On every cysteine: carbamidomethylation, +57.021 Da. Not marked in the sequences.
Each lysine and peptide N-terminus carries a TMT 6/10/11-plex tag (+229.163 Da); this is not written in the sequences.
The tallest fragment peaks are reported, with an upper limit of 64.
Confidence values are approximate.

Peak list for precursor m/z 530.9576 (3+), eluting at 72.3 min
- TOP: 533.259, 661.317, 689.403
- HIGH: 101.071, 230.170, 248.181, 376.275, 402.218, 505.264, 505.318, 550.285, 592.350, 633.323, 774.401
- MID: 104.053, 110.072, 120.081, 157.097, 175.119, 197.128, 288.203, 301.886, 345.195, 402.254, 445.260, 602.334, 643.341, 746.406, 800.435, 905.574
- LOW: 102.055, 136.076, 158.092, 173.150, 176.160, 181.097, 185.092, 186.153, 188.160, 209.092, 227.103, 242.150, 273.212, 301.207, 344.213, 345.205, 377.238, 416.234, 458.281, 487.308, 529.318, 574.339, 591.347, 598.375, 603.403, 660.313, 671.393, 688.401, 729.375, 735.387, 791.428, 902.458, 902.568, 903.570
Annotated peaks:
376.275	y1+
505.318	y2+
592.350	y3+
689.403	y4+
345.205	y4++
345.195	b1+
402.218	b2+
533.259	b3+
661.317	b4+
774.401	b5+
902.458	b6+
487.308	y2-H2O+
574.339	y3-H2O+
671.393	y4-H2O+
800.435	y5-NH3+
505.264	a3+
633.323	a4+
746.406	a5+
157.097	internal PS-CO
185.092	internal PS
242.150	internal QL
101.071	immonium Q
102.055	immonium E
104.053	immonium M
230.170	tag ion
Candidate: DGMQLQPSEK
Certainty: near certain, 99%
Modified residues: only the fixed ones
Formula: C62[13C]8H117N15[15N]2O22S
Calculated mass: 1589.8489 Da
Intensity explained: 73%
Backbone bonds with an ion: 9 of 9
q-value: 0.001
Protein match: Obscurin (Obscn, A2AAJ9)
Position in protein: 2367-2376

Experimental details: The sample analysed here came from Mus musculus. Sample details: material: heart; mixed conditions: sexes and strains or genotypes in one TMT set; fraction: 3. Digestion: trypsin. Fragmentation by HCD; spectra measured on Q Exactive HF.